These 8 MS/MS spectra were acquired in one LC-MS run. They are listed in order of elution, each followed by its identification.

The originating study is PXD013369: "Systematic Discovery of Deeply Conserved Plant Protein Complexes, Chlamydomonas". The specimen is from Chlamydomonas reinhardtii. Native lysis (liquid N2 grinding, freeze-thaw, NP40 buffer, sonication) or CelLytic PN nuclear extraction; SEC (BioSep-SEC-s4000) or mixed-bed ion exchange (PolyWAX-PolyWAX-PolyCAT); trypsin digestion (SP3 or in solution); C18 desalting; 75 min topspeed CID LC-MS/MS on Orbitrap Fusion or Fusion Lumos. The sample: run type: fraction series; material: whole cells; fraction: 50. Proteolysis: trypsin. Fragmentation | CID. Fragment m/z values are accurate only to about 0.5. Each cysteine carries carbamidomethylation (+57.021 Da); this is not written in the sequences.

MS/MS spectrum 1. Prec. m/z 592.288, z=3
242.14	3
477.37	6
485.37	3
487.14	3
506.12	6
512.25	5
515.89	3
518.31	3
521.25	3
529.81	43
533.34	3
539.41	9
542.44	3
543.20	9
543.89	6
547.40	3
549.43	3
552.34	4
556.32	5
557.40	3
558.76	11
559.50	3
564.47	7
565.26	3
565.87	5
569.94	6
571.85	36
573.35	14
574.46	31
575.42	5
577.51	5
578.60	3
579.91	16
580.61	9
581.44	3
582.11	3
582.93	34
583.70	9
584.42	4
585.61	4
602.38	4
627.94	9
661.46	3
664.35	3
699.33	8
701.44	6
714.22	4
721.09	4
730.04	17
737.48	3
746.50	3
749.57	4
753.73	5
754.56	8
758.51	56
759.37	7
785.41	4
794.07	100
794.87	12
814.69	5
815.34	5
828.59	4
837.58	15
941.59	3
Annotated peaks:
m/z 242.14: b3-18
m/z 515.89: y10(2+)
m/z 521.25: b6
m/z 529.81: y16(3+)
m/z 556.32: b12(2+)
m/z 558.76: y17(3+)
m/z 582.93: b13-18(2+)
m/z 584.42: y11(2+)
m/z 627.94: y12(2+)
m/z 664.35: y6
m/z 701.44: y13(2+)
m/z 730.04: y14(2+)
m/z 758.51: y15(2+)
m/z 794.07: y16(2+)
m/z 837.58: y17(2+)
Top hit: TSAGGFSHAGTHALFADK, 99%
Monoisotopic mass: 1773.8434 Da
Cleavages seen: 9 of 17
Protein's organism: Chlamydomonas reinhardtii

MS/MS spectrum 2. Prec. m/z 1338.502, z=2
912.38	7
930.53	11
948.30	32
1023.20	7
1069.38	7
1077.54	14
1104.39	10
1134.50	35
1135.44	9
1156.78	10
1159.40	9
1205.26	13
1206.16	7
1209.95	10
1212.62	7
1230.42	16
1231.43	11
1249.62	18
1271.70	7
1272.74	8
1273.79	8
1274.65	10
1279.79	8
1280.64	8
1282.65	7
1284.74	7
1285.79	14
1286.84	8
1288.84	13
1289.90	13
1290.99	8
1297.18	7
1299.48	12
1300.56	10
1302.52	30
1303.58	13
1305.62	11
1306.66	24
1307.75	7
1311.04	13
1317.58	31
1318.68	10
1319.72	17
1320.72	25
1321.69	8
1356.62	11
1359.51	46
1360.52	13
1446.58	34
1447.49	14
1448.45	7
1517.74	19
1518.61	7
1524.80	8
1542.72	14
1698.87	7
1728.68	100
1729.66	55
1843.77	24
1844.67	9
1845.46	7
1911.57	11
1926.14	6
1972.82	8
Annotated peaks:
m/z 930.53: b9-18
m/z 948.30: b9
m/z 1077.54: y8
m/z 1134.50: y9
m/z 1135.44: y9 iso1
m/z 1159.40: b11
m/z 1205.26: y10
m/z 1206.16: y10 iso1
m/z 1209.95: y22(2+)
m/z 1212.62: b12-18
m/z 1230.42: b12
m/z 1231.43: b12 iso1
m/z 1274.65: y23(2+)
m/z 1299.48: b13-18
m/z 1302.52: y11
m/z 1303.58: y11 iso1
m/z 1317.58: b13
m/z 1318.68: b13 iso1
m/z 1356.62: b14-18
m/z 1359.51: y12
m/z 1360.52: y12 iso1
m/z 1446.58: y13
m/z 1447.49: y13 iso1
m/z 1517.74: y14
m/z 1518.61: y14 iso1
m/z 1524.80: b16-18
m/z 1542.72: b16
m/z 1728.68: y16
m/z 1729.66: y16 iso1
m/z 1843.77: y17
m/z 1844.67: y17 iso1
m/z 1972.82: y18
Top hit: AGETSEEEDPNASGPAGGCCMDFCK, 99%
Monoisotopic mass: 2674.9880 Da
Cleavages seen: 12 of 24
Protein's organism: Chlamydomonas reinhardtii

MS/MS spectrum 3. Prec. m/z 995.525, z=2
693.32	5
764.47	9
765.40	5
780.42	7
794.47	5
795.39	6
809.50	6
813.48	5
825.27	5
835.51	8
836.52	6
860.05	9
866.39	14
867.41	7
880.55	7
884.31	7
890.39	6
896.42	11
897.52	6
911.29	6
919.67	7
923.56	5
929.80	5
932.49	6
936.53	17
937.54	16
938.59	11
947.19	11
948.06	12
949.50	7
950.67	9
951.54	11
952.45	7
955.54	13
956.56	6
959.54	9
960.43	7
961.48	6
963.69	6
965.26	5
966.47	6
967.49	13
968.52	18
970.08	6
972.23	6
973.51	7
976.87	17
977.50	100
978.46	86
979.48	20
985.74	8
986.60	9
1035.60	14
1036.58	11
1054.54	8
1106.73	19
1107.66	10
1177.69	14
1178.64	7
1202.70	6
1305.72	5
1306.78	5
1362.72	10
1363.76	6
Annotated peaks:
m/z 693.32: y7
m/z 764.47: y8
m/z 765.40: y8 iso1
m/z 795.39: b10-18
m/z 813.48: b10
m/z 835.51: y9
m/z 836.52: y9 iso1
m/z 860.05: y20(2+)
m/z 866.39: b11-18
m/z 867.41: b11-18 iso1
m/z 936.53: y10
m/z 955.54: b12
m/z 956.56: b12 iso1
m/z 986.60: parent-18(2+)
m/z 1035.60: y11
m/z 1054.54: b13
m/z 1106.73: y12
m/z 1107.66: y12 iso1
m/z 1177.69: y13
m/z 1178.64: y13 iso1
m/z 1305.72: y15
m/z 1306.78: y15 iso1
m/z 1362.72: y16
m/z 1363.76: y16 iso1
Top hit: AVTVGAEGGAAAVTAAATTTTAK, 99%
Monoisotopic mass: 1989.0378 Da
Cleavages seen: 10 of 22
Protein's organism: Chlamydomonas reinhardtii

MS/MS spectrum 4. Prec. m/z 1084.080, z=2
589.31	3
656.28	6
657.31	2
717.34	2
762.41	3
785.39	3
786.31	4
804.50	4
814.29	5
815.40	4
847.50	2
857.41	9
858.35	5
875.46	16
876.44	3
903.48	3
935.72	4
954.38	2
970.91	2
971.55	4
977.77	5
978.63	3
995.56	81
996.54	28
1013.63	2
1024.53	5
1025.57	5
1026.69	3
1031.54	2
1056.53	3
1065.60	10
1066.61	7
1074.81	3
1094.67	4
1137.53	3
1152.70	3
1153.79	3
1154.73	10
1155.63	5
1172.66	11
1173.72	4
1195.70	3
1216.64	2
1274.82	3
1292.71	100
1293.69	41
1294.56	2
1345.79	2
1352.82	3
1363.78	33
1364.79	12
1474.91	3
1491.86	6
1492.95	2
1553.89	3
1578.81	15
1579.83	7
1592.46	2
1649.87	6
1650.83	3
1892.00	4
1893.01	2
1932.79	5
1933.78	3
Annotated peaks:
m/z 589.31: b6
m/z 656.28: y6
m/z 657.31: y6 iso1
m/z 785.39: y7
m/z 804.50: b8
m/z 847.50: a9
m/z 857.41: b9-18
m/z 875.46: b9
m/z 876.44: b9 iso1
m/z 995.56: y9
m/z 996.54: y9 iso1
m/z 1056.53: b11-17
m/z 1094.67: y10
m/z 1154.73: b12-18
m/z 1172.66: b12
m/z 1173.72: b12 iso1
m/z 1195.70: y11
m/z 1292.71: y12
m/z 1293.69: y12 iso1
m/z 1345.79: y13-18
m/z 1363.78: y13
m/z 1491.86: y14
m/z 1492.95: y14 iso1
m/z 1578.81: y15
m/z 1579.83: y15 iso1
m/z 1649.87: y16
m/z 1650.83: y16 iso1
m/z 1892.00: b19
m/z 1893.01: b19 iso1
Top hit: LLAGYASQAPTVPLESGHVTR, 99%
Monoisotopic mass: 2166.1433 Da
Cleavages seen: 11 of 20
Protein's organism: Chlamydomonas reinhardtii

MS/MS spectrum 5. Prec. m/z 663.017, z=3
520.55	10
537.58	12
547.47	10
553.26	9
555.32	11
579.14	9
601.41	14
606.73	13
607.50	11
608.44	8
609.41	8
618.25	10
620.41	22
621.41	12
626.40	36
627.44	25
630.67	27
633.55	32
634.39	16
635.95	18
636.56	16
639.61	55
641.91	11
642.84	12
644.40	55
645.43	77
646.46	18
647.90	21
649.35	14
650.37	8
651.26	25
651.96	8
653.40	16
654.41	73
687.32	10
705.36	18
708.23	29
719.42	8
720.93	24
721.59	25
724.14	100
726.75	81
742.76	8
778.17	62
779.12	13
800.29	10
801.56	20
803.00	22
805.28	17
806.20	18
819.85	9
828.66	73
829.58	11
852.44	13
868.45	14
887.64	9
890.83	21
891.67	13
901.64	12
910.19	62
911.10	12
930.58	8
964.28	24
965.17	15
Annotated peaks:
m/z 618.25: y5
m/z 635.95: y12(2+)
m/z 639.61: y18(3+)
m/z 641.91: b13(2+)
m/z 705.36: y6
m/z 720.93: y14(2+) or b15(2+)
m/z 778.17: y15(2+)
m/z 828.66: y16(2+)
m/z 910.19: y17(2+)
Top hit: APYTNGLNLPAIGSATDRR, 90%
Monoisotopic mass: 1986.0283 Da
Cleavages seen: 7 of 18
Protein's organism: Chlamydomonas reinhardtii

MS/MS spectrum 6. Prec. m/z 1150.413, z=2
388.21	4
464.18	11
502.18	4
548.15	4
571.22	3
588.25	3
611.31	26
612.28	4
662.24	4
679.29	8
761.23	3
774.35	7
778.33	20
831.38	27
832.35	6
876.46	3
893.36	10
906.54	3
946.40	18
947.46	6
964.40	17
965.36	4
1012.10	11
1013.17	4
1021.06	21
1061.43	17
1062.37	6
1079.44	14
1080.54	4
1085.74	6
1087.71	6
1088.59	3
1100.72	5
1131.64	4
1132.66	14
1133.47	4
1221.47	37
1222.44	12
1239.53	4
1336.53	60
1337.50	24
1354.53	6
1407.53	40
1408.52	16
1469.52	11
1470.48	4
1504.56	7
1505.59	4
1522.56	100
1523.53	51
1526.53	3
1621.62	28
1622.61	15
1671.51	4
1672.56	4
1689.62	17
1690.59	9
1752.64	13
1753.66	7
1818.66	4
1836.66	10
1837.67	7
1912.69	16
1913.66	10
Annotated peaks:
m/z 388.21: b3
m/z 464.18: y3
m/z 548.15: b4
m/z 611.31: y4
m/z 612.28: y4 iso1
m/z 662.24: b5-17
m/z 679.29: b5
m/z 761.23: b6-17
m/z 774.35: y5
m/z 778.33: b6
m/z 831.38: y6
m/z 832.35: y6 iso1
m/z 876.46: b7-17
m/z 893.36: b7
m/z 946.40: y7 or b8-18
m/z 964.40: b8
m/z 965.36: b8 iso1
m/z 1012.10: y16-18(2+)
m/z 1021.06: y16(2+)
m/z 1061.43: y8
m/z 1079.44: b9
m/z 1080.54: b9 iso1
m/z 1221.47: y9
m/z 1239.53: b10
m/z 1336.53: y10
m/z 1354.53: b11
m/z 1407.53: y11
m/z 1408.52: y11 iso1
m/z 1469.52: b12
m/z 1470.48: b12 iso1
m/z 1504.56: y12-18
m/z 1522.56: y12
m/z 1523.53: y12 iso1
m/z 1526.53: b13
m/z 1621.62: y13
m/z 1622.61: y13 iso1
m/z 1671.51: b14-18
m/z 1689.62: b14
m/z 1690.59: b14 iso1
m/z 1752.64: y14
m/z 1753.66: y14 iso1
m/z 1818.66: b15-18
m/z 1836.66: b15
m/z 1837.67: b15 iso1
m/z 1912.69: y15
m/z 1913.66: y15 iso1
Top hit: CVQCMVDADCDDGYFCER, 99%
Monoisotopic mass: 2298.8108 Da
Cleavages seen: 14 of 17
Protein's organism: Chlamydomonas reinhardtii

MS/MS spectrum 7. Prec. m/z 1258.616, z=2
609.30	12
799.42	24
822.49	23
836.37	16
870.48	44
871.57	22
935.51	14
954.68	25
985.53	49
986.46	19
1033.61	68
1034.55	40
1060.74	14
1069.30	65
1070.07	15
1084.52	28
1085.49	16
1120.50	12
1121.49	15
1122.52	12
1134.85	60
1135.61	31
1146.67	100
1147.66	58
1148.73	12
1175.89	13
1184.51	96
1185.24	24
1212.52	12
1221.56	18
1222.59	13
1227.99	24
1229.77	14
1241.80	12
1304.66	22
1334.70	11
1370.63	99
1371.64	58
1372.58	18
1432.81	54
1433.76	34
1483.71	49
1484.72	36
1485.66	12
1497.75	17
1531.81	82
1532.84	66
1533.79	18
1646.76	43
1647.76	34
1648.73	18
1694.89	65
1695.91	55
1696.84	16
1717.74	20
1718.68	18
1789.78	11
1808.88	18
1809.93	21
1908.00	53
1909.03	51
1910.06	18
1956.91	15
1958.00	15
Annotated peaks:
m/z 609.30: y6
m/z 799.42: b8
m/z 822.49: y8
m/z 870.48: b9
m/z 871.57: b9 iso1
m/z 985.53: y9
m/z 986.46: y9 iso1
m/z 1033.61: b10
m/z 1034.55: b10 iso1
m/z 1084.52: y10
m/z 1085.49: y10 iso1
m/z 1146.67: b11
m/z 1147.66: b11 iso1
m/z 1212.52: y11
m/z 1304.66: b13
m/z 1370.63: y13
m/z 1371.64: y13 iso1
m/z 1432.81: b14
m/z 1433.76: b14 iso1
m/z 1483.71: y14
m/z 1484.72: y14 iso1
m/z 1531.81: b15
m/z 1532.84: b15 iso1
m/z 1646.76: y15
m/z 1647.76: y15 iso1
m/z 1694.89: b16
m/z 1695.91: b16 iso1
m/z 1717.74: y16
m/z 1718.68: y16 iso1
m/z 1808.88: b17
m/z 1809.93: b17 iso1
m/z 1908.00: b18
m/z 1909.03: b18 iso1
m/z 1956.91: y19
m/z 1958.00: y19 iso1
Top hit: FLALDPAAAYITGQVYNVDGGMVM, 90%
Monoisotopic mass: 2515.2127 Da
Cleavages seen: 11 of 23
Protein's organism: Chlamydomonas reinhardtii

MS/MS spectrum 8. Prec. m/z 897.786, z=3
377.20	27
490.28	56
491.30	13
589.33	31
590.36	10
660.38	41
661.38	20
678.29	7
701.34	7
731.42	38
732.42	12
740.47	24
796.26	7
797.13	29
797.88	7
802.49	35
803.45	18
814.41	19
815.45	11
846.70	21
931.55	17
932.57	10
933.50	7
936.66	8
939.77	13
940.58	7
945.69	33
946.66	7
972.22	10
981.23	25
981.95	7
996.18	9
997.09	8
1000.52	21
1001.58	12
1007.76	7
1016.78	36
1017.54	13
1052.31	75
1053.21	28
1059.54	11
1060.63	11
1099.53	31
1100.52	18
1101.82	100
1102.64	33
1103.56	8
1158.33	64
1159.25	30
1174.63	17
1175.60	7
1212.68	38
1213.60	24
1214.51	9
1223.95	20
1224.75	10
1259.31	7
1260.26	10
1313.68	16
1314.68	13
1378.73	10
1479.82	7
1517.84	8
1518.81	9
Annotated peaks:
m/z 377.20: y3
m/z 490.28: y4
m/z 491.30: y4 iso1
m/z 589.33: y5
m/z 590.36: y5 iso1
m/z 660.38: y6
m/z 701.34: b6
m/z 731.42: y7
m/z 732.42: y7 iso1
m/z 740.47: y14(2+)
m/z 797.13: y15(2+)
m/z 802.49: y8
m/z 803.45: y8 iso1
m/z 814.41: b7
m/z 815.45: b7 iso1
m/z 846.70: y16(2+)
m/z 931.55: y9
m/z 932.57: y9 iso1
m/z 936.66: b17-18(2+)
m/z 939.77: y18(2+)
m/z 945.69: b17(2+)
m/z 972.22: b18-18(2+)
m/z 981.23: b18(2+)
m/z 996.18: y19(2+)
m/z 1000.52: b9
m/z 1001.58: b9 iso1
m/z 1007.76: b19-18(2+)
m/z 1016.78: b19(2+)
m/z 1052.31: b20(2+)
m/z 1059.54: y10
m/z 1099.53: b10
m/z 1100.52: b10 iso1
m/z 1101.82: b21(2+)
m/z 1158.33: b22(2+)
m/z 1174.63: y11
m/z 1175.60: y11 iso1
m/z 1212.68: b11
m/z 1213.60: b11 iso1
m/z 1223.95: b23(2+)
m/z 1259.31: b24(2+)
m/z 1313.68: b12
m/z 1314.68: b12 iso1
m/z 1378.73: y13
m/z 1479.82: y14
m/z 1517.84: b14
Top hit: WIDGTQIGEVITGFDQEAAAVLMAR, 99%
Monoisotopic mass: 2690.3374 Da
Cleavages seen: 17 of 24
Protein's organism: Chlamydomonas reinhardtii